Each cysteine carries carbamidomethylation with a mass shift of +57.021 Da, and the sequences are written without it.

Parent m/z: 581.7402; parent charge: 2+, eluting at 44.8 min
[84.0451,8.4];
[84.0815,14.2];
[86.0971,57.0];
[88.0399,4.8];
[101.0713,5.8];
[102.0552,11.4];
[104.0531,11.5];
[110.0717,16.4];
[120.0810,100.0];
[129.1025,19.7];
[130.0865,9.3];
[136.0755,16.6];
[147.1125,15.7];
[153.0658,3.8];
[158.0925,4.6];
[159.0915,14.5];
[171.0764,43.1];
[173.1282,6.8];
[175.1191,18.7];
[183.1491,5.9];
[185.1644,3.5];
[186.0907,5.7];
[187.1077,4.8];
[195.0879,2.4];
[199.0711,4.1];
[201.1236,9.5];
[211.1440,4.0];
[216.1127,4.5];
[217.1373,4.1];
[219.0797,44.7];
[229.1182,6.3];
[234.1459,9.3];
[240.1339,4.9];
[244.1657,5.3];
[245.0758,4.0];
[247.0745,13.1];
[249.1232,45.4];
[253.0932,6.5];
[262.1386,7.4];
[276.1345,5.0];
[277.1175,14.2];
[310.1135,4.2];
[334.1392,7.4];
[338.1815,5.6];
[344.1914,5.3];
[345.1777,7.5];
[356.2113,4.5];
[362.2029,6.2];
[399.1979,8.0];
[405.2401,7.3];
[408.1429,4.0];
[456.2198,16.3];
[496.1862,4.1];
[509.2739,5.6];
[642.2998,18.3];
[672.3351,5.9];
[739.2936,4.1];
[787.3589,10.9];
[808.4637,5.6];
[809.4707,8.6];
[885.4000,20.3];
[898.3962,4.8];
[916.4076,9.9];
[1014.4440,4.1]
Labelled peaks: y1 +K at 147.11; y2 +S at 234.15; y3 +Q at 362.20; y4 +F at 509.27; y5 +Y at 672.34; y6 +D at 787.36; y7 +E at 916.41; b2 +DM at 247.07; y1-H2O at 129.10; y1-NH3 at 130.09; y3-H2O at 344.19; y3-NH3 at 345.18; y7-H2O at 898.40; a1 at 88.04; a2 at 219.08; internal EDY at 408.14; immonium E-H2O at 84.05; immonium K-NH3 at 84.08; immonium Q at 101.07; immonium E at 102.06; immonium M at 104.05; immonium F at 120.08; immonium Y at 136.08
Suggested sequence: DMEDYFQSK
Confidence: 99%
Modifications: none
Precursor mass error: +0.9 ppm
Cleavages seen: 7 of 8
Protein: UDP-N-acetylmuramoyl-L-alanyl-D-glutamate--2,6-diaminopimelate ligase (murE, Q1D0S5)
Order not fixed by the main ion series: D1-M2

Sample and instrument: Biological source: Myxococcus xanthus DK 1622. Conditions of this sample: strain: DK1622 derivative. Enzymatic digestion was performed using trypsin. Data acquired on Q Exactive.